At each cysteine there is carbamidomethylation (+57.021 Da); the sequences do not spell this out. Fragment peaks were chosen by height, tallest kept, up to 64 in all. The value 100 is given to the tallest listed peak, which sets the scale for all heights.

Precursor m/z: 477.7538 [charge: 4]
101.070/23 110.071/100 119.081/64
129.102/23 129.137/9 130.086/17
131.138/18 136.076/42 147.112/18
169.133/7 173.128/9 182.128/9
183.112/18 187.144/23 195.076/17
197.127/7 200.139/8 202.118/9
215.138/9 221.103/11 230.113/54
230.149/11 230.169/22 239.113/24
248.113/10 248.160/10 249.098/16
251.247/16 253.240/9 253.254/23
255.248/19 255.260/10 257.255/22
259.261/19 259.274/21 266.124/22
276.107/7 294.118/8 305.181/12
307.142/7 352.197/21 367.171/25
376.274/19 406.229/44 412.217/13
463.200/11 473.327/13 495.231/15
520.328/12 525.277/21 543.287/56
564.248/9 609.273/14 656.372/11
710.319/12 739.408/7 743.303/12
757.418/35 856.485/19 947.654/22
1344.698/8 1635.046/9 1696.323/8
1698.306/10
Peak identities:
- y1 +K, 147.11
- y2 +T, 248.16
- y3 +G, 305.18
- y4 +T, 406.23
- y5 +H, 543.29
- y6 +I, 656.37
- y7 +T, 757.42
- y8 +V, 856.49
- b2 +TQ, 230.11
- b3 +H, 367.17
- b4 +Q, 495.23
- b5 +N, 609.27
- b6 +T, 710.32
- y1-H2O, 129.10
- y1-NH3, 130.09
- y2-H2O, 230.15
- y5-H2O, 525.28
- y7-H2O, 739.41
- b4-H2O++, 239.11
- a2, 202.12
- TI-CO internal, 187.14
- TI-H2O internal, 197.13
- TI internal, 215.14
- QH internal, 266.12
- TIH internal, 352.20
- immonium Q, 101.07
- immonium H, 110.07
Candidate: TQHQNTITQVTIHTGTK [0.99]
Chemical formula: C80H134N26O28
Calculated mass: 1906.9861 Da
Error: +0.0 ppm
Matched intensity: 53%
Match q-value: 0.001
Source protein: Actin related protein 2/3 complex, subunit 1A/1B (MGAL_10B050807, A0A8B6CYR1)
Organism: Mytilus galloprovincialis
Order not fixed by the main ion series: T1-Q2, I7-Q9

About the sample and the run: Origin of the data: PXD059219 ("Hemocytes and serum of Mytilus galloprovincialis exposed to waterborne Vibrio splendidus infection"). The material is from Mytilus galloprovincialis. The sample: run type: fraction series; material: hemocytes; tmt mix: 5 control and 5 Vibrio splendidus infected pools; fraction: high pH fraction 2. The digestion used trypsin. The mass spectrometer was LTQ Orbitrap Elite.